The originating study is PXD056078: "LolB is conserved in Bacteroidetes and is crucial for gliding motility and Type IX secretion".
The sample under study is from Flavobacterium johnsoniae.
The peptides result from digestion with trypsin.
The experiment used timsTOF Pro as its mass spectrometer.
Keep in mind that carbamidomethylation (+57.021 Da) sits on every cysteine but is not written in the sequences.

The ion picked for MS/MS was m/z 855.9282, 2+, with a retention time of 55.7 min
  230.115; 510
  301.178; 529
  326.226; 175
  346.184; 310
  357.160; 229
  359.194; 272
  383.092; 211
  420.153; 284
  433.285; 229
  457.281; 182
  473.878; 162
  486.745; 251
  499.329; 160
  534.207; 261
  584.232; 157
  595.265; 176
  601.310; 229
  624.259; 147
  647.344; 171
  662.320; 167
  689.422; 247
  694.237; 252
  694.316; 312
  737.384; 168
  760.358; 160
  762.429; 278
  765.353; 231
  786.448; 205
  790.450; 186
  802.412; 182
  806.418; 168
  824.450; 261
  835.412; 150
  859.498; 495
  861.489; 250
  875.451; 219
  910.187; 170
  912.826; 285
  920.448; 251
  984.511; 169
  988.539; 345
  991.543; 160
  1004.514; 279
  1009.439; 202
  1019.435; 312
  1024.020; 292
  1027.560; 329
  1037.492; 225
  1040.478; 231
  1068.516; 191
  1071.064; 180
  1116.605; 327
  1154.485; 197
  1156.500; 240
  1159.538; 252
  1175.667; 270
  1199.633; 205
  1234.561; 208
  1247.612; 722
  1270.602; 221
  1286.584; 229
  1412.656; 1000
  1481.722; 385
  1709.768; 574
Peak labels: no assignments
Possible peptides: not identified